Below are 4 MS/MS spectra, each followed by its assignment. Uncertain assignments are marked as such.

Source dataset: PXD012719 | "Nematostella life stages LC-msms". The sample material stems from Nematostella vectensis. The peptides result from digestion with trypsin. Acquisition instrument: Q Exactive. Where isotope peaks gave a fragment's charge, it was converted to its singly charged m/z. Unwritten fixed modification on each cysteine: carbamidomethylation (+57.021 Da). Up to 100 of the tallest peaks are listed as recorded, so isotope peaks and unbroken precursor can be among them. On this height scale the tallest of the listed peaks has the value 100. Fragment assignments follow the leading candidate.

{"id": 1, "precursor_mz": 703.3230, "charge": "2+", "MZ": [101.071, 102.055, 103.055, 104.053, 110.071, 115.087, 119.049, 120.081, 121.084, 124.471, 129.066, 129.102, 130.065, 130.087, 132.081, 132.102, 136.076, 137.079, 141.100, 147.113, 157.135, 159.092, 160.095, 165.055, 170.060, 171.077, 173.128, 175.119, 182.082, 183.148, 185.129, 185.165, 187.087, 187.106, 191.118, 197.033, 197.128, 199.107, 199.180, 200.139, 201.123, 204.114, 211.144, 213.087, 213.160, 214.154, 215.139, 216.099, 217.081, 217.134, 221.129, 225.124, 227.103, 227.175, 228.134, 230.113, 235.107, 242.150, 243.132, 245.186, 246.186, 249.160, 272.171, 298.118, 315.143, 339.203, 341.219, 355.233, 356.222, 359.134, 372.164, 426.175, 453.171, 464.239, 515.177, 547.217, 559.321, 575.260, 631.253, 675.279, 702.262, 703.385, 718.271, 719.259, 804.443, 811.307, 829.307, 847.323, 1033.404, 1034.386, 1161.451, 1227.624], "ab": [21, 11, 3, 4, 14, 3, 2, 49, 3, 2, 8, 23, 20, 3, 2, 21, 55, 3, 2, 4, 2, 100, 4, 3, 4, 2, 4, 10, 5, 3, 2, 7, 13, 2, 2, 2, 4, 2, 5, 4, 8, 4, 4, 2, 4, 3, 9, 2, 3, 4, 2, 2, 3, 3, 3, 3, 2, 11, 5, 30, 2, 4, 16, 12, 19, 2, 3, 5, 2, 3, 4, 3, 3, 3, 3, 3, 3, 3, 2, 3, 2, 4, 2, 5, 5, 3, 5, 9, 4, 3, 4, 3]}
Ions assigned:
- 132.102: y1
- 245.186: y2
- 559.321: y4
- 129.066: b2
- 315.143: b3
- 372.164: b4
- 631.253: b7
- 718.271: b8
- 847.323: b9
- 1033.404: b10
- 1161.451: b11
- 227.175: y2-H2O
- 355.233: y3-H2O
- 356.222: y3-NH3
- 829.307: b9-H2O
- 101.071: a2
- 359.134: int. WGD
- 102.055: immonium E
- 159.092: immonium W
- 160.095: immonium W isotope
Proposed peptide: GAWGDGSSEWQLL
Estimated confidence: 0.99
Chemical formula: C63H88N16O21; Cleavages seen: 9 of 12; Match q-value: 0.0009; Taxon: Nematostella vectensis

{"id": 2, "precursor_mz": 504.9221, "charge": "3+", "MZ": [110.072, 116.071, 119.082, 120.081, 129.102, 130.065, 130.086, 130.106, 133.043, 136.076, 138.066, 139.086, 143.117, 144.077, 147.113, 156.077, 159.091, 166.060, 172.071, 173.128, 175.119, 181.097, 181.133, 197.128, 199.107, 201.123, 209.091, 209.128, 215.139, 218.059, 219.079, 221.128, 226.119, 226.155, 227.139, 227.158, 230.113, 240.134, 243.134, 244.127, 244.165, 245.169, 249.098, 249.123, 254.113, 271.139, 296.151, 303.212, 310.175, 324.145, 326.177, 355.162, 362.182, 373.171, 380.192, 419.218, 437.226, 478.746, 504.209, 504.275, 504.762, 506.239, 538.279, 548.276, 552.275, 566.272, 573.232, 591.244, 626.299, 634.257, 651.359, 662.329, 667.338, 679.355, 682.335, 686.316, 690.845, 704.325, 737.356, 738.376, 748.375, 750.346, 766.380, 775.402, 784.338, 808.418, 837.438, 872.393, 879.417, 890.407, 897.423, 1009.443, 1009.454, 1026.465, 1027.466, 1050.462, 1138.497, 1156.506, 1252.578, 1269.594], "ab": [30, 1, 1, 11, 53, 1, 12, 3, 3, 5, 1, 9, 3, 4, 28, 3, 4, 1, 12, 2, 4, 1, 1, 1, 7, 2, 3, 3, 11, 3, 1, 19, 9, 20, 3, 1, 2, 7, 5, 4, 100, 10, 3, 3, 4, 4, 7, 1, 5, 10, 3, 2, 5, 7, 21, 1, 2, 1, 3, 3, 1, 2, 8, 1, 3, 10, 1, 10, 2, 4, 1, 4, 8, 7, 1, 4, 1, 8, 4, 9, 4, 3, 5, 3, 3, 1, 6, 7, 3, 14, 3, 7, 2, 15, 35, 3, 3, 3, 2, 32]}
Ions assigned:
- 147.113: y1
- 244.165: y2
- 243.134: b2
- 380.192: b3
- 566.272: b4
- 679.355: b5
- 897.423: b7
- 1026.465: b8
- 1269.594: b10
- 129.102: y1-H2O
- 130.086: y1-NH3
- 226.155: y2-H2O
- 227.139: y2-NH3
- 362.182: b3-H2O
- 748.375: b6-H2O
- 879.417: b7-H2O
- 626.299: b10-H2O 2+
- 215.139: a2
- 538.279: a4
- 651.359: a5
- 173.128: int. LS-CO
- 201.123: int. LS
- 219.079: int. SM
- 244.127: int. KD
- 296.151: int. HW-CO
- 324.145: int. HW
- 355.162: int. EKD-H2O
- 373.171: int. EKD
- 437.226: int. HWL
- 504.209: int. MEKD
- 110.072: immonium H
- 159.091: immonium W
- 130.106: y1-H2O isotope
- 227.158: y2-H2O isotope
- 245.169: y2 isotope
Proposed peptide: LEHWLSMEKDPK
Estimated confidence: 0.99
Chemical formula: C68H105N17O20S; Cleavages seen: 8 of 11; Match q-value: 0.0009; Taxon: Nematostella vectensis

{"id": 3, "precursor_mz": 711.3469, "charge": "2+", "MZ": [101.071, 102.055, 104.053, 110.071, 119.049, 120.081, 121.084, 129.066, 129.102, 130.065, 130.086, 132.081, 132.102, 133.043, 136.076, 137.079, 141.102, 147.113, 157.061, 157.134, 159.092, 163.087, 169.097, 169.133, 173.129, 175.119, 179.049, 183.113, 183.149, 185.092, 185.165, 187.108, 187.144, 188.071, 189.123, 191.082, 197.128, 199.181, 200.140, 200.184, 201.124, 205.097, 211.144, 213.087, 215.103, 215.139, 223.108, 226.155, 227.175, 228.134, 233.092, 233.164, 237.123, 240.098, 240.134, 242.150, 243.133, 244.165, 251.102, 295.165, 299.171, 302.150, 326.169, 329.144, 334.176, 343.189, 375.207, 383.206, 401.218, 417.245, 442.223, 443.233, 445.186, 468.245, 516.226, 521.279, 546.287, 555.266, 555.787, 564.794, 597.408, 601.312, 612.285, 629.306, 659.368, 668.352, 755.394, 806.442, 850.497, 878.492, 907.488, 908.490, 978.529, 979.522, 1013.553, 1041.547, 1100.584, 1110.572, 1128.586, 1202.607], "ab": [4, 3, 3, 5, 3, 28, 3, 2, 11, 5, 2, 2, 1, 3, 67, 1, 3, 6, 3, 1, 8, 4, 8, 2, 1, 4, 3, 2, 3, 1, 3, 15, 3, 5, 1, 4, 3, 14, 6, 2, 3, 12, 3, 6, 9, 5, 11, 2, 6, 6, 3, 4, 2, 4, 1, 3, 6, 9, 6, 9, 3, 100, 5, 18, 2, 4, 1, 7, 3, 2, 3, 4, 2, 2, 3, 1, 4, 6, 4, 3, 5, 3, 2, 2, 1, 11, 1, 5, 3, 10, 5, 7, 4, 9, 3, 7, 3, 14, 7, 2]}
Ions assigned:
- 205.097: y1
- 302.150: y2
- 401.218: y3
- 445.186: b5
- 516.226: b6
- 629.306: b7
- 383.206: y3-H2O
- 612.285: b7-NH3
- 601.312: a7
- 299.171: int. NAI
- 101.071: immonium Q
- 104.053: immonium M
- 136.076: immonium Y
- 159.092: immonium W
- 137.079: immonium Y isotope
Proposed peptide: AAGMNAIQTYVPW
Estimated confidence: 0.99
Chemical formula: C65H96N16O18S; Cleavages seen: 6 of 12; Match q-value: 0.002; Taxon: Nematostella vectensis

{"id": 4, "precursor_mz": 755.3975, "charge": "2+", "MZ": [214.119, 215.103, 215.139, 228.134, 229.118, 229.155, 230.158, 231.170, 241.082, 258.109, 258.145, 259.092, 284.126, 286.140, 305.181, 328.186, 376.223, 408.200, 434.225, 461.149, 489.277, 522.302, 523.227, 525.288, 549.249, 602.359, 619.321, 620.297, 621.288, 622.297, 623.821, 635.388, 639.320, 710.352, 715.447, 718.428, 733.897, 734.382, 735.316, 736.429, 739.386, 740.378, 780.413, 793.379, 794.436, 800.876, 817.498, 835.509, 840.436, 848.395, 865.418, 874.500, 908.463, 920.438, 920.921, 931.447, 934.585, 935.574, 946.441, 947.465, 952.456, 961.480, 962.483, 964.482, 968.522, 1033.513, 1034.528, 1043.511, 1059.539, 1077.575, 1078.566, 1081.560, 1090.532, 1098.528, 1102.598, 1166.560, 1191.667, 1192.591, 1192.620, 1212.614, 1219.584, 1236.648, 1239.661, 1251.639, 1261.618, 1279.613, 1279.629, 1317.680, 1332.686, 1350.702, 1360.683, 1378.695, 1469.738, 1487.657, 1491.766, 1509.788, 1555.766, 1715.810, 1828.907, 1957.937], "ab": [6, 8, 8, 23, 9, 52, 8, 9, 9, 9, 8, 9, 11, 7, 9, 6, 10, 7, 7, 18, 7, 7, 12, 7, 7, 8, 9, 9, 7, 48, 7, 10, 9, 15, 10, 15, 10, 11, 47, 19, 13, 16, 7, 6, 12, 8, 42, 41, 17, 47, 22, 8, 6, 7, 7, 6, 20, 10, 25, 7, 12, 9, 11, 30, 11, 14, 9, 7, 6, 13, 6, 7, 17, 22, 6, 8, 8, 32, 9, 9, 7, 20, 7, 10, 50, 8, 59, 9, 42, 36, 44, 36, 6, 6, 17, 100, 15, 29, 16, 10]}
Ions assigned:
- 231.170: y2
- 1102.598: y10
- 1239.661: y11
- 408.200: b4
- 523.227: b5
- 622.297: b6
- 865.418: b8
- 964.482: b9
- 1077.575: b10
- 1192.591: b11
- 1279.629: b12
- 1378.695: b13
- 848.395: b8-NH3
- 947.465: b9-NH3
- 1261.618: b12-H2O
- 1360.683: b13-H2O
- 1251.639: a12
- 1350.702: a13
- 1509.788: parent
- 328.186: int. DVL
Proposed peptide: (+43.01)-GAVHDVKDVLDSVL
Estimated confidence: 0.65